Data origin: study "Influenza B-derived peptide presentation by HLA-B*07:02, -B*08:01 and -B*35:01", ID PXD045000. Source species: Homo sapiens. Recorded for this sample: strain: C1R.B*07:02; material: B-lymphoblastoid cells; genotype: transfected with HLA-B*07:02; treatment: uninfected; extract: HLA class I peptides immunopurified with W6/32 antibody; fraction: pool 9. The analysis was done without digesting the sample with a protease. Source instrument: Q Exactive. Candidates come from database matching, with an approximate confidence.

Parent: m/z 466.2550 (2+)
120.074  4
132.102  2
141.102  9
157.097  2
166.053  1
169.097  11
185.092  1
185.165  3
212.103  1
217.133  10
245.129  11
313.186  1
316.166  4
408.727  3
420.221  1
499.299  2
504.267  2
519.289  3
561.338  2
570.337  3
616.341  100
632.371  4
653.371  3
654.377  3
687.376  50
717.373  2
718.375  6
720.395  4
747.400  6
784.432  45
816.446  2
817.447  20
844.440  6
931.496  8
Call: FPAPVRSSA
Estimated probability: 99%
Modified residues: none | Monoisotopic mass: 930.4923 Da | Mass error: +3.4 ppm | Cleavages seen: 5 of 8 | Protein's organism: Homo sapiens | Residues whose order the peaks leave open: R6-A9
What each peak is: y(6) (616.341); y(7) (687.376); y(8) (784.432); b(2) (245.129); int PA (169.097); a(2) (217.133); int PA-CO (141.102); parent (931.496); b(3) (316.166); y(5) (519.289); y(4) (420.221)